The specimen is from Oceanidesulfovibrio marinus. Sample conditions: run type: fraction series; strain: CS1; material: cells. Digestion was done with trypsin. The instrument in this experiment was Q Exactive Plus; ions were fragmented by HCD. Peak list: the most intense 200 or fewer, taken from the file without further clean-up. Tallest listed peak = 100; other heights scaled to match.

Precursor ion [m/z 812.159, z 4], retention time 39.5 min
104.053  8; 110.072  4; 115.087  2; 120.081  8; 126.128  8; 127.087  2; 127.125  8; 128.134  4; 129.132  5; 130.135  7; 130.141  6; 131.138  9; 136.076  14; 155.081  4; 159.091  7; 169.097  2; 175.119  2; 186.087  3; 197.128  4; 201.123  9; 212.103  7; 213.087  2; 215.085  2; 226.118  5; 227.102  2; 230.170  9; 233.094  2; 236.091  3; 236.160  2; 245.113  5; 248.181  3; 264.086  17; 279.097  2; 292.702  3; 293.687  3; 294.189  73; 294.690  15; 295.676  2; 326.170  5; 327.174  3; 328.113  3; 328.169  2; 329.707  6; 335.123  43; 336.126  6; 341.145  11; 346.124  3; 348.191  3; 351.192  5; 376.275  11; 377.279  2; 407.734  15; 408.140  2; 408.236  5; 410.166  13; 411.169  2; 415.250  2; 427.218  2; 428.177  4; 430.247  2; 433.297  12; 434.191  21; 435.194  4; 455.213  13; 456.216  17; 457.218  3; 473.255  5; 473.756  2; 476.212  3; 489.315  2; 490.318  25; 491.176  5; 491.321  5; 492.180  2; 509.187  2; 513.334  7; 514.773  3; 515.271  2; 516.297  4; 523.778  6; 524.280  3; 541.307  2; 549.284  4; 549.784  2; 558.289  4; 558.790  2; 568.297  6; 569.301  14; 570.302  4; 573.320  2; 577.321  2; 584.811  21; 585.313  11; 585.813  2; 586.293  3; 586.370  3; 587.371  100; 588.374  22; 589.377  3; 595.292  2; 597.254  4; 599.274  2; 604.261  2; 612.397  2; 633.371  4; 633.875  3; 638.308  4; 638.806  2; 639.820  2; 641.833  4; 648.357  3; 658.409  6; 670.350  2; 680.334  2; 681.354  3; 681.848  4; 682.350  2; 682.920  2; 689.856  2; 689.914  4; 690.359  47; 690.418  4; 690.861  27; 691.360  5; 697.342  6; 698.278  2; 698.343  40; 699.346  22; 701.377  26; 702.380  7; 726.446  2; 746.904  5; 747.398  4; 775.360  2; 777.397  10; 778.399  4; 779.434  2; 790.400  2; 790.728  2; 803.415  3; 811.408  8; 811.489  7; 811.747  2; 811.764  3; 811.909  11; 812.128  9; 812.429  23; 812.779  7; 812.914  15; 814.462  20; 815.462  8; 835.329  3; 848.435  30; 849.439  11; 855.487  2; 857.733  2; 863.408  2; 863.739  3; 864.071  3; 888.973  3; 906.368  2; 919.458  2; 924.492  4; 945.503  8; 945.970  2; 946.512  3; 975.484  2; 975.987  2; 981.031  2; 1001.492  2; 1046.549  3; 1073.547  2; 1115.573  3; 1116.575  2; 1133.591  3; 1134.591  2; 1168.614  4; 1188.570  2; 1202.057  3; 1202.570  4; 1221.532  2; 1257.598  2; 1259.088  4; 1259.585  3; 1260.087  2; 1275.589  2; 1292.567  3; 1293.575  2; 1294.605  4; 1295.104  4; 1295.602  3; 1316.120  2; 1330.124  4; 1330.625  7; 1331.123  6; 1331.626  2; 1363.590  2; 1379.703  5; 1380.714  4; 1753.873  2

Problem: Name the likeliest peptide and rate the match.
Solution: (+229.16)-NATGQIMTSYGTWIHGPNEDNAAPGGK(+229.16), probability 99%

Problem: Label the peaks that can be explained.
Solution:
587.371  y(4)
294.189  y(4)²⁺
701.377  b(5)
490.318  y(3)
588.374  y(4) M+1
814.462  b(6)
294.690  y(4)²⁺ M+1
136.076  immonium Y
433.297  y(2)
341.145  internal PNE
376.275  y(1)
230.170  intact tag
131.138  reporter
104.053  immonium M
126.128  reporter
127.125  reporter
815.462  b(6) M+1
945.503  b(7)
130.135  reporter
1330.625  b(23)²⁺ M+1
702.380  b(5) M+1
159.091  immonium W
212.103  internal PGG
658.409  y(5)
130.141  reporter
329.707  y(5)²⁺
1331.123  b(23)²⁺ M+2
129.132  reporter
226.118  internal APG
491.321  y(3) M+1
1330.124  b(23)²⁺
110.072  immonium H
128.134  reporter
516.297  b(3)
1294.605  b(22)²⁺
1295.104  b(22)²⁺ M+1
1259.088  b(21)²⁺
1115.573  b(9)-H2O
1046.549  b(8)
1295.602  b(22)²⁺ M+2
1259.585  b(21)²⁺ M+1
946.512  b(7) M+1
589.377  y(4) M+2
1133.591  b(9)
803.415  y(14)²⁺
1202.057  b(20)²⁺
573.320  b(4)
975.484  y(17)²⁺
1331.626  b(23)²⁺ M+3
415.250  b(2)
1134.591  b(9) M+1
1260.087  b(21)²⁺ M+2
1753.873  b(14)
377.279  y(1) M+1
945.970  b(15)²⁺
1116.575  b(9)-H2O M+1
975.987  y(17)²⁺ M+1

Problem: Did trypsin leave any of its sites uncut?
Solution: Zero.

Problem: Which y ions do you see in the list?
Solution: y1, y2, y3, y4, y5, y14 and y17.